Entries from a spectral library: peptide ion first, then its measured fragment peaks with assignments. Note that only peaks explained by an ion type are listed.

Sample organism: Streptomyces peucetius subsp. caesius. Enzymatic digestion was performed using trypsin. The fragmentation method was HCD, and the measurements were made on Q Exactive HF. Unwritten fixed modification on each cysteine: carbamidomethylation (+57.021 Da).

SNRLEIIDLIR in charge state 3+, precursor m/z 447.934
• (102.055 63) <imm. E>
• (158.093 46) <y1-NH3>
• (175.119 405) <y1>
• (201.124 115) <int ID-CO>
• (229.118 99) <int ID>
• (271.177 93) <y2-NH3>
• (288.202 165) <y2>
• (358.182 195) <b3>
• (401.288 470) <y3>
• (471.265 84) <b4>
• (516.315 999) <y4>
• (572.317 151) <a5>
• (600.311 836) <b5>
• (629.397 433) <y5>
• (685.396 93) <a6>
• (713.395 482) <b6>
• (742.482 79) <y6>
Assignment confidence: 99%

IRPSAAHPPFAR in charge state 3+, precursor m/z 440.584
• (110.072 999) <imm. H>
• (120.081 53) <imm. F>
• (175.119 207) <y1>
• (195.114 36) <int PP>
• (245.642 119) <y4(2+)>
• (246.155 38) <y2>
• (253.165 155) <b2-NH3>
• (270.195 35) <b2>
• (294.168 400) <y5(2+)>
• (367.209 48) <b7(2+)>
• (393.224 100) <y3>
• (490.278 606) <y4>
• (525.312 62) <b5>
• (568.355 290) <a6>
• (570.304 52) <y5-NH3>
• (587.330 487) <y5>
• (596.353 464) <b6>
• (705.418 221) <a7>
• (733.408 194) <b7>
Assignment confidence: 99%

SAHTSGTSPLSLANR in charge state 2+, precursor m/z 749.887
• (110.072 999) <imm. H>
• (175.119 278) <y1>
• (221.104 55) <int HT-H2O>
• (239.114 280) <int HT>
• (278.125 286) <b3-H2O>
• (296.135 510) <b3>
• (360.198 74) <y3>
• (379.172 71) <b4-H2O>
• (397.184 195) <b4>
• (466.205 112) <b5-H2O>
• (473.283 71) <y4>
• (661.846 408) <y13-H2O(2+)>
• (670.850 155) <y13(2+)>
• (671.350 156) <y13(2+)+i>
• (740.875 169) <parent-H2O(2+)>
• (770.454 271) <y7>
• (857.486 172) <y8>
• (958.534 107) <y9>
• (1015.556 326) <y10>
• (1084.571 75) <y11-H2O>
• (1102.586 659) <y11>
• (1185.629 67) <y12-H2O>
• (1203.635 609) <y12>
Assignment confidence: 99%

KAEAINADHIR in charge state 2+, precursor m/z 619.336
• (86.097 999) <imm. L/I>
• (101.108 125) <a1>
• (175.119 193) <y1>
• (183.114 92) <b2-NH3>
• (200.140 110) <b2>
• (425.262 430) <y3>
• (610.823 119) <parent-NH3(2+)>
• (725.374 390) <y6>
• (838.451 168) <y7>
• (909.483 249) <y8>
• (1038.541 274) <y9>
• (1109.573 141) <y10>
Assignment confidence: 99%